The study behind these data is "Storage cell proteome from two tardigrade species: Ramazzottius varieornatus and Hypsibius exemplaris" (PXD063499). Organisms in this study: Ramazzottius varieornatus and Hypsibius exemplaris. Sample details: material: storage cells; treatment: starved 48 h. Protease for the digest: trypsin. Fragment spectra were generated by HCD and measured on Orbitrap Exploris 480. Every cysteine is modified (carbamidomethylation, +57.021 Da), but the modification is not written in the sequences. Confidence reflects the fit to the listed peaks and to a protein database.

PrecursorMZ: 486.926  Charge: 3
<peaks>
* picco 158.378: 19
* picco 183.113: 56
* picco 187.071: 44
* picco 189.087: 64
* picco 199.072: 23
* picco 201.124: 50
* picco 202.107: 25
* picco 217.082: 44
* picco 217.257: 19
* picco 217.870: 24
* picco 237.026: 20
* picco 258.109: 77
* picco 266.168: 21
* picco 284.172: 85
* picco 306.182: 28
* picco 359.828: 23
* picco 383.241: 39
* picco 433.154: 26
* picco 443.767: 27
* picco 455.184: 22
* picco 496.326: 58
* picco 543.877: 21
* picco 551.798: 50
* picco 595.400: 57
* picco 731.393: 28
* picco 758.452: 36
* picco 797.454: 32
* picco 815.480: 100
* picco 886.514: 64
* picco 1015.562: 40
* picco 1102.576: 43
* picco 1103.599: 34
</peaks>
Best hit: AGEVSEAGYVIVHK [0.99]
Modified residues: none
Molecular formula: C65H103N17O21
Calculated monoisotopic mass: 1457.7514 Da
Explained intensity: 62%
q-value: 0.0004
Neutral mass: 1457.756 Da
Order not fixed by the main ion series: A1-E3, H13-K14
Assigned peaks:
int(GE) 187.07
int(SE-CO) 189.09
int(SE-H2O) 199.07
int(SE) 217.08
b3 258.11
y2 284.17
y3 383.24
y8^2 443.77
y4 496.33
y10^2 551.80
y5 595.40
y6 758.45
y7 815.48
y8 886.51
y9 1015.56